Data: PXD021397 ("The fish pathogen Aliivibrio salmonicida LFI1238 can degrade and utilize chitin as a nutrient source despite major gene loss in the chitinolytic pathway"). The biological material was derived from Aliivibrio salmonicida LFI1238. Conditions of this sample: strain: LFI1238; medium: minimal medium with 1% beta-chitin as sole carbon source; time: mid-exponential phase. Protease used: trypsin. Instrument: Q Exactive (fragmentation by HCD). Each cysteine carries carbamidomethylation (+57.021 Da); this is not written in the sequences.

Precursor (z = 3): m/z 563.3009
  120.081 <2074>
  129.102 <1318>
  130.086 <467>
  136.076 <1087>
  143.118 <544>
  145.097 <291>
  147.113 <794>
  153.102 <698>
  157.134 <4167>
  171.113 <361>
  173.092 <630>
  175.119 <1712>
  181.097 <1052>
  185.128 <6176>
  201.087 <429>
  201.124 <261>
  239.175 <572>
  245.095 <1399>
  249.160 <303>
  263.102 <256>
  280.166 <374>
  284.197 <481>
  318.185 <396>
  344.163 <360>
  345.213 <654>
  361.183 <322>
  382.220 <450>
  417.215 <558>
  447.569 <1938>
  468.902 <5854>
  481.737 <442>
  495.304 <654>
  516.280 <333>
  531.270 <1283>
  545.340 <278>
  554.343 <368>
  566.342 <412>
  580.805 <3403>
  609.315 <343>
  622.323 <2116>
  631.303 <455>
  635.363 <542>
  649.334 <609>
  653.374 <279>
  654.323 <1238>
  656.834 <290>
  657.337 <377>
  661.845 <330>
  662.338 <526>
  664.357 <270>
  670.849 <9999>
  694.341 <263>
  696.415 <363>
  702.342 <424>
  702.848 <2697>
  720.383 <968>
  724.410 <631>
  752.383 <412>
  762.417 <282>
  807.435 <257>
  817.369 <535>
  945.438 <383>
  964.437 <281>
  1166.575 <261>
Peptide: ALVPM[Oxidation]VVEQTSRGER (confidence 99%)
Modifications: oxidation on M5
Formula: C70H122N22O24S
Theoretical neutral mass: 1686.8723 Da
Precursor error: +5.1 ppm
Bond coverage: 9 of 14
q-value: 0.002
Protein: ATP-dependent Clp protease proteolytic subunit (clpP, B6EHK3)
Residues: 15-29
Species: Aliivibrio salmonicida
Order not shown by the fragments: A1-L2, Q9-R12, G13-E14
Fragment assignments: {"175.119": "y1", "361.183": "y3", "181.097": "y3²⁺", "417.215": "y7²⁺", "481.737": "y8²⁺", "531.270": "y9²⁺", "580.805": "y10²⁺", "654.323": "y11²⁺", "702.848": "y12²⁺", "468.902": "y12³⁺", "752.383": "y13²⁺", "185.128": "b2", "284.197": "b3", "664.357": "b12²⁺", "945.438": "y8-NH3", "622.323": "y11-CH4SO²⁺", "670.849": "y12-CH4SO²⁺", "694.341": "y12-NH3²⁺", "720.383": "y13-CH4SO²⁺", "157.134": "a2", "344.163": "VPM[Oxidation] internal"}